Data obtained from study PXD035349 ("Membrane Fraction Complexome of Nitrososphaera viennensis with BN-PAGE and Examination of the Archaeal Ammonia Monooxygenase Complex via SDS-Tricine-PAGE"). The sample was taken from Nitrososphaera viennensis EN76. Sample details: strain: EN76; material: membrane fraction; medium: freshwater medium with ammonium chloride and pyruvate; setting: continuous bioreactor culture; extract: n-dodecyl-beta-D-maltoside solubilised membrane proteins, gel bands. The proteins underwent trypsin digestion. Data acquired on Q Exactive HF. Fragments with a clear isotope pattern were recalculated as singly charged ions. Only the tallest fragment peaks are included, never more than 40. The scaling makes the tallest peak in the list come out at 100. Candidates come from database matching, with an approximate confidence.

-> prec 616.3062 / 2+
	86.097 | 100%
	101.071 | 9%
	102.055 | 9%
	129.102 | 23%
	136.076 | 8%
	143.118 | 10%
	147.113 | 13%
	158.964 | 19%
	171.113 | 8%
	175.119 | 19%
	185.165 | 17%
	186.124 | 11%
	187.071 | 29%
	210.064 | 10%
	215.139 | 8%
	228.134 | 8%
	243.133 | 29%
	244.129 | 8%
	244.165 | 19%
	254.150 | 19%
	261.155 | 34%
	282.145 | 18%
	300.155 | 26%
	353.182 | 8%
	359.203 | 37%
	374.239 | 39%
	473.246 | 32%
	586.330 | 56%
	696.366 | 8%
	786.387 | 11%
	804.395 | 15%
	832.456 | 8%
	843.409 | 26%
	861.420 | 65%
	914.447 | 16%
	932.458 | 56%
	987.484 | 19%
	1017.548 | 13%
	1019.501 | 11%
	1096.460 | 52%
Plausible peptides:
1. EGIAGW[+31.9898]LNPSR | fairly confident, 90%
Modified residues: dioxidation on W6
Formula: C53H82N16O18
Calculated mass: 1230.5993 Da
Precursor error: -1.2 ppm
Bond coverage: 8 of 10
Protein: Putative succinate dehydrogenase/fumarate reductase (sdhC, A0A060HLL6)
Species: Nitrososphaera viennensis
Measured neutral mass: 1230.598 Da
Peak labels: 86.097 is immonium L/I, 102.055 is a1, 143.118 is internal GI-CO, 171.113 is internal GI, 175.119 is y1, 187.071 is b2, 228.134 is internal LN, 282.145 is b3-H2O, 300.155 is b3, 353.182 is b4-H2O, 359.203 is y3, 473.246 is y4, 586.330 is y5, 786.387 is y6-H2O, 804.395 is y6, 843.409 is y7-H2O, 861.420 is y7, 914.447 is y8-H2O, 932.458 is y8